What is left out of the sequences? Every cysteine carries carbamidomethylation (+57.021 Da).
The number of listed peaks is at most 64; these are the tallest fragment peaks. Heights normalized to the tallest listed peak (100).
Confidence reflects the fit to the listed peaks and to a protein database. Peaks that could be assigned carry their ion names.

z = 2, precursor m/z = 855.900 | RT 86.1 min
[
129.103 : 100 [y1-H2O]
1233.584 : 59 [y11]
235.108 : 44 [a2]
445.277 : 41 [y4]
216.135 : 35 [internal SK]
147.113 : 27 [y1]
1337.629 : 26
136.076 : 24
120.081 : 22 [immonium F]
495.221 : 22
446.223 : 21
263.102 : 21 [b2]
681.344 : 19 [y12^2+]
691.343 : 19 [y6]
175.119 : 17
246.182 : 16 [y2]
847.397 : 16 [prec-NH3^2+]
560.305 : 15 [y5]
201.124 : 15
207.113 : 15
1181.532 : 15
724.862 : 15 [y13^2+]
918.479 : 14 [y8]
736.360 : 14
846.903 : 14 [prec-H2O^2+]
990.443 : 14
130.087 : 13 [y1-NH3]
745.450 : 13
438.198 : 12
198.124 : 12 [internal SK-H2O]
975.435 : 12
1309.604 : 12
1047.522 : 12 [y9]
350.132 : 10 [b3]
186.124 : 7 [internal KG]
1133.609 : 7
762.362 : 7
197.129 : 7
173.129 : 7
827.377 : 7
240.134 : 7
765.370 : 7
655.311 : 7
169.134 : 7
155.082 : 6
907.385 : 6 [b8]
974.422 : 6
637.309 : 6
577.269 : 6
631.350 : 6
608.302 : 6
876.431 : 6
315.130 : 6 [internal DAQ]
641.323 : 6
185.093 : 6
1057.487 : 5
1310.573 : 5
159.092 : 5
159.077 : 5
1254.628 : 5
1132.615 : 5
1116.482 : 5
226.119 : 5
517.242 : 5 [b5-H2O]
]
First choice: N[Deamidated]FSKGEENLMDAQVK
ID confidence: fairly confident, 90%
Modifications: deamidation on N1
Calculated monoisotopic mass: 1709.7931 Da
Protein: T-complex protein 1 subunit theta (CCT8, P50990)
Taxon: Homo sapiens
Neutral mass: 1709.785 Da
Stretches of unproven order: N1-F2, G5-E6, A12-Q13

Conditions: Derived from Homo sapiens. Sample conditions: material: colon mucosa biopsy (sigmoid); clinical group: ulcerative colitis (non-inflamed tissue); method: nanoLC C18, Q Exactive Plus, positive DDA, label-free. The spectra were recorded with HCD fragmentation.